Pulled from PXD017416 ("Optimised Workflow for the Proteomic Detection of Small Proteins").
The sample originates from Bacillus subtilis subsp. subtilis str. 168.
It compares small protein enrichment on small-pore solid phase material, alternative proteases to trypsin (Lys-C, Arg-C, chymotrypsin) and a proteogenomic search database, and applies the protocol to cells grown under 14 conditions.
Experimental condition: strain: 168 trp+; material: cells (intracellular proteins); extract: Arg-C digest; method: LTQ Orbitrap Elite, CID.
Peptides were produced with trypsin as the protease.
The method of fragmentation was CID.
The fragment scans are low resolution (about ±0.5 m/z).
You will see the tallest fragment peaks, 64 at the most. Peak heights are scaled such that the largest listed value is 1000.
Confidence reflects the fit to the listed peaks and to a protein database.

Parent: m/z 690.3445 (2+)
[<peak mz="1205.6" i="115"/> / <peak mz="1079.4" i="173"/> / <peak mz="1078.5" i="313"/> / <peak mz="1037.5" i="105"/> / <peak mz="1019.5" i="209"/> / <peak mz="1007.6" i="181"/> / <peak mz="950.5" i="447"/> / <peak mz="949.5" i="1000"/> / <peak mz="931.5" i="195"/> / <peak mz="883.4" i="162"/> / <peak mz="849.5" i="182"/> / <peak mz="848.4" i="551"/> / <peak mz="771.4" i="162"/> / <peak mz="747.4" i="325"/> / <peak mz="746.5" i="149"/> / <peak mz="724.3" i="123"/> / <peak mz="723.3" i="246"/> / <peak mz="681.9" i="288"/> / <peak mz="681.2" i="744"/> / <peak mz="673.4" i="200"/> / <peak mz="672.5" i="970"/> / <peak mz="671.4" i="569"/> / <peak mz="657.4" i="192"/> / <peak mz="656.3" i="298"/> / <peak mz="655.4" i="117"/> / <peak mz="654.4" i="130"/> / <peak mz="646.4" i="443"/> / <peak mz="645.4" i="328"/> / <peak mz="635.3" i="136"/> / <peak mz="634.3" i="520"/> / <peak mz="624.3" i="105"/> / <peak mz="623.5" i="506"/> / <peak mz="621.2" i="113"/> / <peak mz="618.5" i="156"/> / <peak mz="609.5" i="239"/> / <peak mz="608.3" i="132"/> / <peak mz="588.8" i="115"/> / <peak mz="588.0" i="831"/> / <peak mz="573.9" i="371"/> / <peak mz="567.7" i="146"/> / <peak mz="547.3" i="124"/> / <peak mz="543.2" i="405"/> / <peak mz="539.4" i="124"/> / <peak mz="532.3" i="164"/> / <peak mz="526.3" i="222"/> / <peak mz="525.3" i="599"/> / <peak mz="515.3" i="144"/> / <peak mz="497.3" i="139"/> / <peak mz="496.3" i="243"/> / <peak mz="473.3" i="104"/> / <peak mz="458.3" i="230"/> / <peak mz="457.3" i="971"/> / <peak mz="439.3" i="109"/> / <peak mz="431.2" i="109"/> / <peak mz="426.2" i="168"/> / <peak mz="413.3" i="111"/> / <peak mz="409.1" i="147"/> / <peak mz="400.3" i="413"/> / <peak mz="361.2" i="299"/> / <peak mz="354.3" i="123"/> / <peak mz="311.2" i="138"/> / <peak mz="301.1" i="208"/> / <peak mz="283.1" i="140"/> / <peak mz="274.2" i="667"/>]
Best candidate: SGTGKTTLSADADR (0.99)
Monoisotopic mass: 1378.6688 Da
Termini: one end was not made by the enzyme
Explained peaks:
ion	m/z
y(3)	361.2
b(5)-H2O	413.3
b(5)	431.2
b(6)-NH3	515.3
b(6)	532.3
y(10)(2+)	539.4
y(5)	547.3
y(12)(2+)	618.5
y(6)	634.3
y(6)+i	635.3
precursor-H2O(2+)	681.2
b(8)	746.5
y(7)	747.4
y(8)	848.4
y(8)+i	849.5
y(9)	949.5
y(9)+i	950.5
b(11)	1019.5
b(13)	1205.6